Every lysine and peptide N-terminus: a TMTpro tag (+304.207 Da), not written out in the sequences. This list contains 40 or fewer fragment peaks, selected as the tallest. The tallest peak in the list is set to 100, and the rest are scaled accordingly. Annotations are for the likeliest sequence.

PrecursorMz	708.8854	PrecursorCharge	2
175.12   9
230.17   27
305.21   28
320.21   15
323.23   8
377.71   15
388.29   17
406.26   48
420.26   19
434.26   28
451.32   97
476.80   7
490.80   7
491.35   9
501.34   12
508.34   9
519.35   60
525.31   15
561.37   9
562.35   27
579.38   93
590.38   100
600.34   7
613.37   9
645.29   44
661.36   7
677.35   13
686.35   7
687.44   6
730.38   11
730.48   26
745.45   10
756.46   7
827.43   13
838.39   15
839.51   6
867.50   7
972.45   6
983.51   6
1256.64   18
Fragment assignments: 451.32 -> y1 +K, 508.34 -> y2 +G, 579.38 -> y3 +A, 983.51 -> y6 +AW(+31.99)D, 434.26 -> b1 +E, 838.39 -> b4 +AW(+31.99)D, 561.37 -> y3-H2O, 562.35 -> y3-NH3, 406.26 -> a1, 305.21 -> intact tag
Candidate sequences:
1. EAW(+31.99)DAGK (85%)
Modified residues: dioxidation on W3 | Elemental formula: C50[13C]14H99N11[15N]4O20 | Theoretical neutral mass: 1415.7542 Da | Matched intensity: 41% | Source protein: Acetyl-CoA acetyltransferase, mitochondrial (Acat1, Q8QZT1) | Location: 221-227 | Observed mass: 1415.756 Da

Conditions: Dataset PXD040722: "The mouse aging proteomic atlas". The sample derives from Mus musculus. Sample conditions: strain: C57BL/6J; genotype: wild type; mixed in run: ages 6, 15, 24 and 30 months. The digesting enzyme was trypsin. MS used: Orbitrap Fusion Lumos.